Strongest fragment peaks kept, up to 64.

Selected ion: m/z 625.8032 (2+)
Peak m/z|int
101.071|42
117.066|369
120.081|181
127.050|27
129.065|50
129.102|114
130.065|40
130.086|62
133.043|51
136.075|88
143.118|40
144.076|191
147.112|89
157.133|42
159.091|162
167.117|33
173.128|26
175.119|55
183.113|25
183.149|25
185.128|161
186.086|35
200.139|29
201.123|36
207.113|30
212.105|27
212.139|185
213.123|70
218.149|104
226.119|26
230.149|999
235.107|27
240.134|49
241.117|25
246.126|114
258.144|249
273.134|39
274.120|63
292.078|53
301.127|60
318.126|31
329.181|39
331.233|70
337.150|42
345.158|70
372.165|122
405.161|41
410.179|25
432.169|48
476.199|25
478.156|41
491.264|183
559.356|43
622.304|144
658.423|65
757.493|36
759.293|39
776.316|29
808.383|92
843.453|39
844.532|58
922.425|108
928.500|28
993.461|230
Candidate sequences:
1. (cam)-LSANSQSPDFK | unlikely
Observed mass: 1249.592 Da
Annotation:
ion	m/z
a(2)	230.149
b(2)	258.144
y(9)	993.461
imm F	120.081
y(1)-18	129.102
y(8)	922.425
y(7)	808.383
y(1)	147.112
y(1)-17	130.086
b(2)-18	240.134
imm Q	101.071
a(1)	143.118
b(3)	329.181

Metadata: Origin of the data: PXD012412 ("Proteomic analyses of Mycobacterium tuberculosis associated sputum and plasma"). Species listed for the study: Mycobacterium tuberculosis and Homo sapiens. The sample: extract: FASP tryptic digest. Digest: trypsin. Fragmentation was carried out by HCD, with Q Exactive as the instrument.